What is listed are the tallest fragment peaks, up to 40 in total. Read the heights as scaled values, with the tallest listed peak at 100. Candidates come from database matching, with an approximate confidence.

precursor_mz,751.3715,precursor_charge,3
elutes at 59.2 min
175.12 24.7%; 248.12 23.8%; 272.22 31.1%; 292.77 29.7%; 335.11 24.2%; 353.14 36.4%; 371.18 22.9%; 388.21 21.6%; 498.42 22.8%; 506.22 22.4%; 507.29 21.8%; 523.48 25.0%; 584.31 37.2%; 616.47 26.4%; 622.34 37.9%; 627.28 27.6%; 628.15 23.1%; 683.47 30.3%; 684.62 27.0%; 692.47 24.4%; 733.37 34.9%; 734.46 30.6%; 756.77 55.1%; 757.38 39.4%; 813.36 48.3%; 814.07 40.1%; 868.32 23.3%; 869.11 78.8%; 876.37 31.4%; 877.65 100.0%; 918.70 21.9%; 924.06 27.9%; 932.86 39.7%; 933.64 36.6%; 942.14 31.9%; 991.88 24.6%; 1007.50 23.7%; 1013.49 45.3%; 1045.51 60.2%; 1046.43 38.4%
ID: [Gln->pyro-Glu]-QASTQQIEELKHQLEEETK [secure, 99%]
Bond coverage: 10 of 18; Taxon: Homo sapiens; Neutral mass: 2251.093 Da; Order not fixed by the main ion series: Q1-S3, E9-K11, Q13-E15, T18-K19
Matched peaks:
877.65  y14++
756.77  y12++
813.36  y13++
1013.49  y8
353.14  b4-H2O
876.37  y7
627.28  b6
991.88  y16++
692.47  y11++
248.12  y2
371.18  b4
506.22  y4

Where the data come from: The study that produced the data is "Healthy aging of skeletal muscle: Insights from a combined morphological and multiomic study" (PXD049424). The sample was prepared from Homo sapiens. Label-free proteomic profiling of healthy human skeletal muscle biopsies from two groups, to describe molecular differences in muscle under physiological conditions. The proteomes of the two groups were compared as part of a combined morphological, transcriptomic and proteomic study. The protease used was trypsin. Which instrument and fragmentation? Orbitrap Fusion Lumos and HCD. Fragment tolerance: 0.5 m/z.